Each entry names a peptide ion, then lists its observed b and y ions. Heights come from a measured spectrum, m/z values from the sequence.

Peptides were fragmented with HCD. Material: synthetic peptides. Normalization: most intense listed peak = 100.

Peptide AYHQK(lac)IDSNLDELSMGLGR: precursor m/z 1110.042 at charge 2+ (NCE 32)
1847.917	14 y16
1817.837	1 b15
1719.858	28 y15
1519.742	54 y14
1486.681	6 b12
1406.658	67 y13
1357.638	3 b11
1291.631	37 y12
1242.611	6 b10
1204.599	10 y11
1129.527	3 b9
1090.556	11 y10
1074.523	10 y18(2+)
1015.484	6 b8
994.475	14 b17(2+)
992.991	100 y17(2+)
977.472	29 y9
928.452	29 b7
924.462	3 y16(2+)
862.445	37 y8
843.902	4 b14(2+)
813.425	49 b6
733.403	13 y7
700.341	76 b5
620.318	46 y6
533.286	9 y5
500.225	61 b4
402.246	21 y4
372.167	92 b3
345.224	11 y3
235.108	4 b2
232.140	25 y2
175.119	25 y1

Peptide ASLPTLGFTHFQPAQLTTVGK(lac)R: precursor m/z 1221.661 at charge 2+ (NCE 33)
1859.976	23 y16
1802.955	6 y15
1655.886	16 y14
1554.839	26 y13
1417.780	40 y12
1300.668	13 b12
1270.711	38 y11
1172.610	5 b11
1142.653	100 y10
1086.084	32 y19(2+)
1025.542	7 b10
987.034	7 y17(2+)
974.563	6 y8
846.504	7 y7
777.923	5 y13(2+)
733.420	12 y6
632.373	9 y5
470.261	6 b5
432.257	13 y3
369.213	5 b4
175.119	14 y1

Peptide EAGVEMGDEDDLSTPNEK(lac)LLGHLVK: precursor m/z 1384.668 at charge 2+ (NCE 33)
1850.986	15 y16
1620.932	11 y14
1507.848	38 y13
1420.816	28 y12
1319.768	100 y11
979.630	11 y8
779.514	16 y7
666.430	41 y6
617.260	7 b6
553.346	46 y5
496.324	22 y4
486.219	17 b5
359.265	8 y3
357.177	19 b4
258.108	22 b3
147.113	12 y1

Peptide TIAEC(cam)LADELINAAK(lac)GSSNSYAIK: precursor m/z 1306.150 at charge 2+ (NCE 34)
1923.966	17 y18
1852.929	20 y17
1495.775	29 y14
1382.691	68 y13
1268.648	40 y12
1197.611	60 y11
1126.574	63 y10
926.458	100 y9
869.455	29 y16(2+)
869.436	29 y8
782.404	21 y7
695.372	22 y6
581.329	17 y5
494.297	24 y4
331.234	23 y3
286.176	27 b3
260.197	22 y2
215.139	32 b2
147.113	27 y1

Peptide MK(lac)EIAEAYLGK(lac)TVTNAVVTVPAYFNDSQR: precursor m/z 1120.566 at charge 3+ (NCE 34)
1781.882	2 y16
1680.834	1 y15
1566.791	3 y14
1495.754	8 y13
1479.740	1 b12
1396.686	21 y12
1378.692	2 b11
1297.617	21 y11
1293.664	1 y23(2+)
1196.569	10 y10
1178.576	3 b10
1097.501	100 y9
1091.561	3 y19(2+)
1008.471	7 b8
1000.448	3 y8
991.503	1 y18(2+)
932.972	3 b16(2+)
929.411	6 y7
845.407	7 b7
774.370	4 b6
766.348	6 y6
740.374	1 b12(2+)
645.328	5 b5
619.279	3 y5
574.291	8 b4
549.254	5 y9(2+)
505.237	1 y4
461.206	19 b3
390.210	12 y3
332.164	15 b2
303.178	1 y2
175.119	4 y1

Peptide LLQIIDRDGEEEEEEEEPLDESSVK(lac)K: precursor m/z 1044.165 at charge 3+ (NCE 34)
1669.792	7 b14
1540.749	20 b13
1411.706	14 b12
1332.653	8 y11
1282.664	16 b11
1203.610	16 y10
1153.621	15 b10
1074.568	100 y9
977.515	8 y8
967.557	9 b8
864.431	31 y7
852.530	7 b7
749.404	20 y6
641.836	5 b11(2+)
620.361	21 y5
537.787	21 y9(2+)
533.329	17 y4
468.318	12 b4
446.297	12 y3
355.234	56 b3
347.229	49 y2
227.175	16 b2
147.113	14 y1

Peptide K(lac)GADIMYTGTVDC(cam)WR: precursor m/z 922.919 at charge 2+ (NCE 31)
1644.714	4 y14
1516.656	1 y12
1209.582	1 b11
1110.514	1 b10
1009.466	1 b9
952.444	2 b8
893.393	10 y7
851.397	3 b7
835.863	1 b14(2+)
794.350	1 y13(2+)
688.333	9 b6
605.295	1 b11(2+)
557.293	20 b5
444.209	100 b4
426.202	10 b7(2+)
361.198	6 y2
329.182	75 b3
258.145	38 b2
175.119	16 y1

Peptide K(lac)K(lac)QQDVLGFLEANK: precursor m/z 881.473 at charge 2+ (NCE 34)
1561.822	10 y13
1361.706	37 y12
1233.647	35 y11
1188.626	7 b9
1105.589	35 y10
990.562	23 y9
984.536	5 b7
891.493	52 y8
871.452	9 b6
778.409	76 y7
772.384	16 b5
721.388	19 y6
657.357	11 b4
574.320	45 y5
529.298	36 b3
521.282	4 b8(2+)
461.235	43 y4
401.239	100 b2
332.193	54 y3
261.156	43 y2
147.113	28 y1

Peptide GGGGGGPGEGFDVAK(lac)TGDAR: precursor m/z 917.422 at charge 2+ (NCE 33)
1548.729	6 y15
1491.707	22 y14
1394.655	14 y13
1337.633	20 y12
1208.591	100 y11
1151.569	25 y10
1004.501	48 y9
889.474	38 y8
790.405	57 y7
774.868	6 y15(2+)
746.357	30 y14(2+)
719.368	34 y6
626.253	7 b9
519.252	34 y5
440.189	4 b7
418.204	16 y4
361.183	5 y3
343.136	6 b6
286.115	8 b5
246.156	80 y2
229.093	5 b4
175.119	19 y1
172.072	7 b3

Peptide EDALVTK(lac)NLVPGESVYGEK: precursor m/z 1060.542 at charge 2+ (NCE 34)
1592.817	2 y14
1491.769	4 y13
1291.653	5 y12
1177.610	5 y11
1064.526	13 y10
1056.557	2 b9
965.457	100 y9
868.405	4 y8
811.383	3 y7
682.341	10 y6
595.309	4 y5
528.266	2 b5
496.240	26 y4
483.232	2 y9(2+)
429.198	10 b4
333.177	6 y3
316.114	33 b3
245.077	12 b2
147.113	3 y1

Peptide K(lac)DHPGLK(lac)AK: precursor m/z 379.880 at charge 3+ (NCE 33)
720.367	10 b6
685.424	87 y6
607.283	11 b5
588.372	100 y5
531.350	24 y4
469.259	5 y8(2+)
453.209	49 b3
418.266	60 y3
411.745	5 y7(2+)
343.216	51 y6(2+)
316.150	11 b2
304.145	5 b5(2+)
218.150	33 y2
147.113	39 y1

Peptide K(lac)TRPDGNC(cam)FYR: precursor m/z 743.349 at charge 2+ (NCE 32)
1311.579	1 b10
841.416	13 b7
816.346	3 y6
727.373	1 b6
670.352	100 b5
555.325	1 b4
485.251	8 y3
458.272	33 b3
421.212	5 b7(2+)
364.190	1 b6(2+)
338.182	10 y2
302.171	21 b2
175.119	93 y1

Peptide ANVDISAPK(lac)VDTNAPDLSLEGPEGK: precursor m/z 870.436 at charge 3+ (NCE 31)
1641.797	4 y16
1542.728	6 y15
1468.728	4 b14
1427.701	5 y14
1397.691	1 b13
1326.654	5 y13
1269.632	2 y24(2+)
1212.611	13 y12
1203.587	1 b23(2+)
1141.573	100 y11
1067.573	4 b10
1044.521	9 y10
1005.505	4 y19(2+)
969.986	23 y18(2+)
968.505	4 b9
929.494	26 y9
921.460	3 y17(2+)
816.410	33 y8
768.389	3 b8
729.378	21 y7
714.354	1 y14(2+)
671.336	6 b7
663.830	1 y13(2+)
616.294	19 y6
606.809	5 y12(2+)
600.299	8 b6
571.290	29 y11(2+)
513.267	33 b5
487.251	66 y5
430.230	16 y4
400.183	39 b4
333.177	2 y3
285.156	25 b3
244.129	10 y5(2+)
204.134	30 y2
186.087	78 b2
147.113	16 y1